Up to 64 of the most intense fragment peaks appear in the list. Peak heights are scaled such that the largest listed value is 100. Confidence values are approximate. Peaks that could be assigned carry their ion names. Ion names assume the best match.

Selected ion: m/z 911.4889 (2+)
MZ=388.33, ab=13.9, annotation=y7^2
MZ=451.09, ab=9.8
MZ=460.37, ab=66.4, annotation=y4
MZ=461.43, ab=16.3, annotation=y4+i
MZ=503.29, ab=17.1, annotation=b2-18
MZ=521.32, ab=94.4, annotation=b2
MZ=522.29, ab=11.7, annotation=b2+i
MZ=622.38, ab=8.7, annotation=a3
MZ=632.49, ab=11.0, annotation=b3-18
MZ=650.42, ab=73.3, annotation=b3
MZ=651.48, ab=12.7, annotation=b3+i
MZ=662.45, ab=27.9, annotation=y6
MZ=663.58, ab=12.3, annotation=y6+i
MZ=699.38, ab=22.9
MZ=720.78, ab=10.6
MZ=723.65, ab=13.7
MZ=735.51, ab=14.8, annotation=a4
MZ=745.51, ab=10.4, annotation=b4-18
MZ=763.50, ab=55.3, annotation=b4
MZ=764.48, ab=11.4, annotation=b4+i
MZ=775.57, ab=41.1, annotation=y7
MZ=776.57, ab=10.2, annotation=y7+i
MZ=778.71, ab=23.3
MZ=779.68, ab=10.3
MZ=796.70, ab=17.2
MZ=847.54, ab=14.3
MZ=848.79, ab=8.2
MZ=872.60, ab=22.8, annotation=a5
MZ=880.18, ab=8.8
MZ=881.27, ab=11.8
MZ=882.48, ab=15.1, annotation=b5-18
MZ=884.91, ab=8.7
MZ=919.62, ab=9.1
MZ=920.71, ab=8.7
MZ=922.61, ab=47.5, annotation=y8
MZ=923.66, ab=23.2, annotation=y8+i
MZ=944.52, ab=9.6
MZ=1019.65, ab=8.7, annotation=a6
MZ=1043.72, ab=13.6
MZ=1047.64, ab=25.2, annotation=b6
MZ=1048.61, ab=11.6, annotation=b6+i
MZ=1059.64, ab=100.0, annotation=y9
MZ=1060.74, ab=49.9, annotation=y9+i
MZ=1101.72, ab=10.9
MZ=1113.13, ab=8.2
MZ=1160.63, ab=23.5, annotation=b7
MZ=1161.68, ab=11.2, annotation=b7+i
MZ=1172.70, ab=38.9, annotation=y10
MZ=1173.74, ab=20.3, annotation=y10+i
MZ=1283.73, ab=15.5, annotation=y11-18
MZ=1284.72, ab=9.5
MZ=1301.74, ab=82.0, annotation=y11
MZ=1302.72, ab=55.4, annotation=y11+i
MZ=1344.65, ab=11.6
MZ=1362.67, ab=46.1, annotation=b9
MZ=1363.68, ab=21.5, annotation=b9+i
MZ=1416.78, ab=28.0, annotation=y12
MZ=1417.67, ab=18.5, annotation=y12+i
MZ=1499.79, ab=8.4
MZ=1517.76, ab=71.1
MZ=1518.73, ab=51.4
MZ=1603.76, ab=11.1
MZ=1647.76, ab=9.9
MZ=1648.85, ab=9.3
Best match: [iTRAQ8plex]-TDEIHFLSDTLAR
Reliability: 99%
Modifications: an iTRAQ 8-plex tag on the N-terminus
Backbone bonds with an ion: 8 of 12
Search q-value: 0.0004
Precursor neutral mass: 1820.963 Da
Residues the ladder does not order: S8-D9, T10-R13

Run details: The sample material stems from Rattus rattus. Sample conditions: material: INS-1E insulinoma cells; strain: INS-1E. Peptides were generated by digestion with trypsin. For these measurements the instrument was LTQ Orbitrap Velos and fragmentation was done by CID. Expect fragment mass errors of up to 0.5 m/z.